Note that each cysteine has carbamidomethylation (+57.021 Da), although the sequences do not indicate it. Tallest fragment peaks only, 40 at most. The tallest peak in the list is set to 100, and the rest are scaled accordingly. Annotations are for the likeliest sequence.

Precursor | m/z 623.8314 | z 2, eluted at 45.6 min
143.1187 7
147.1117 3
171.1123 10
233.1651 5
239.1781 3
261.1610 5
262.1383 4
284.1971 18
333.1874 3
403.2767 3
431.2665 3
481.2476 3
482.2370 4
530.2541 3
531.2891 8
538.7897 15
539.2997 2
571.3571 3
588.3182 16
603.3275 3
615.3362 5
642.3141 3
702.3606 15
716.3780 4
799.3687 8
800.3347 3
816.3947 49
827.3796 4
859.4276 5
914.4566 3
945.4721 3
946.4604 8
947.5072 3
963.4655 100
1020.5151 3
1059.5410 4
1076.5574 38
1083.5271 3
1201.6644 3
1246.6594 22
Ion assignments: y1 +K (147.1117), y2 +W (333.1874), y4 +PT (531.2891), y5 +G (588.3182), y6 +N (702.3606), y7 +N (816.3947), y8 +F (963.4655), y8 2+ (482.2370), y9 +I (1076.5574), y9 2+ (538.7897), b2 +GI (171.1123), b3 +I (284.1971), b4 +F (431.2665), b7 +NNG (716.3780), b9 +PT (914.4566), y7-NH3 (799.3687), y8-H2O (945.4721), y8-NH3 (946.4604), y9-NH3 (1059.5410), b6-NH3 (642.3141), b10-NH3 (1083.5271), a2 (143.1187), precursor (1246.6594), IF-CO internal (233.1651), IF internal (261.1610)
Rank 1: GIIFNNGPTWK
P(correct): 99%
Could also be: none
Modified residues: none | Intensity explained: 88% | Bond coverage: 8 of 10 | Stretches of unproven order: G1-I2, P8-T9

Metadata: The protein sample was treated with trypsin for digestion.